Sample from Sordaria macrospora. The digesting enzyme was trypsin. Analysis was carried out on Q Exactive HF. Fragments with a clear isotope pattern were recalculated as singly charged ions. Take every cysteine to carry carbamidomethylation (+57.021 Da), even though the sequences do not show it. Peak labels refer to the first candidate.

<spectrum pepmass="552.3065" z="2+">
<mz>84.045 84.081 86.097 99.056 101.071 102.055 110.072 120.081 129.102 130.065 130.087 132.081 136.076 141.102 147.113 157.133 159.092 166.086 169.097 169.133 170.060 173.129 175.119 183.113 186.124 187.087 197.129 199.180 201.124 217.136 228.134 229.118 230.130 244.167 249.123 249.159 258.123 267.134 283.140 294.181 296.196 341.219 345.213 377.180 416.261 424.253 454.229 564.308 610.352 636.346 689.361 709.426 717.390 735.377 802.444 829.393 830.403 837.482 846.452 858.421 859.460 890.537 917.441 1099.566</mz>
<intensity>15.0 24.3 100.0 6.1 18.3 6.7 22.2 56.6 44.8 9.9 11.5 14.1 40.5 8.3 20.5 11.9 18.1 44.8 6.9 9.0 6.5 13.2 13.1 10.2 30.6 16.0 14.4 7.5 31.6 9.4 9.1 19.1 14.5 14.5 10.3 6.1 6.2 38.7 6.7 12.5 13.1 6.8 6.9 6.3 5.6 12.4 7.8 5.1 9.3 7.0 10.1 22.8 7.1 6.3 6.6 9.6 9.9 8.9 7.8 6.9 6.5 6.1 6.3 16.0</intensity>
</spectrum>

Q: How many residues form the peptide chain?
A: Residue count: 10.

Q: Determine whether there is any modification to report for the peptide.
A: Negative.

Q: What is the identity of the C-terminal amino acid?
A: Phenylalanine, F.

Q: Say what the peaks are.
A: Q-NH3 immonium (84.045) | K-NH3 immonium (84.081) | L/I immonium (86.097) | Q immonium (101.071) | F immonium (120.081) | y1 (166.086) | a2 (201.124) | b2 (229.118) | y2-H2O (249.123) | y2 (267.134) | int. PVV (296.196) | y3-H2O (377.180) | int. PVVQ (424.253) | b6 (610.352) | b7 (709.426) | b8 (837.482)

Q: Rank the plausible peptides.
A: LDGKPVVQTF
Chance of being right: 99%
Other possibilities: none close